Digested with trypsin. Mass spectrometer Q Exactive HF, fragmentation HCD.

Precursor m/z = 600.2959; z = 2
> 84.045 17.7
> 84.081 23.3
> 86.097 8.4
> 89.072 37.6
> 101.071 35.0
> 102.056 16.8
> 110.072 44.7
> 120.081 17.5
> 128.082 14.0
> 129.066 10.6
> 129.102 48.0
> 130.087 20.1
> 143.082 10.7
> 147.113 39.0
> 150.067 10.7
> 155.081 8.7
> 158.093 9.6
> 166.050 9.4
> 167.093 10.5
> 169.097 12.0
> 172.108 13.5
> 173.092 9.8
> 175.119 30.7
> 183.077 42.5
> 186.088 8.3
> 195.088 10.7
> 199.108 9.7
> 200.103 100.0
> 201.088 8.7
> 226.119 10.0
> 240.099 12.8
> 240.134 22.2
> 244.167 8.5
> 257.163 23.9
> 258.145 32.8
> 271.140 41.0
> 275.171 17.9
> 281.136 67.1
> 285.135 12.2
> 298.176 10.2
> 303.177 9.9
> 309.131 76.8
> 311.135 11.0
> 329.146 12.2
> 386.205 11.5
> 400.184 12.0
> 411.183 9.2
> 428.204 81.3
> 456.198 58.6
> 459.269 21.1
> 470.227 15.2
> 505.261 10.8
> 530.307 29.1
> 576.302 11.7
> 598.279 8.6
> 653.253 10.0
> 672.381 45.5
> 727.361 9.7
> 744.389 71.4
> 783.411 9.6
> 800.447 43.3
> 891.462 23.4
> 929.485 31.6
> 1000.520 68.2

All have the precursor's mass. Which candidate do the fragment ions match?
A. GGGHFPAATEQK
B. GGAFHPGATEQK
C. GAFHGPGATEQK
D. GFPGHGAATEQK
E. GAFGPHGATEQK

GGGHFPAATEQK, listed as A.

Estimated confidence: 99%
Annotated peaks: 84.045 imm. E-18 | 84.081 imm. K-17 | 101.071 imm. Q | 102.056 imm. E | 110.072 imm. H | 120.081 imm. F | 129.102 y(1)-18 | 130.087 y(1)-17 | 147.113 y(1) | 240.134 PAA internal | 257.163 y(2)-18 | 258.145 y(2)-17 | 275.171 y(2) | 281.136 a(4) | 309.131 b(4) | 386.205 y(3)-18 | 428.204 a(5) | 456.198 b(5) | 470.227 PAATE internal | 505.261 y(4) | 576.302 y(5) | 598.279 PAATEQ internal | 727.361 y(7)-17 | 744.389 y(7) | 891.462 y(8)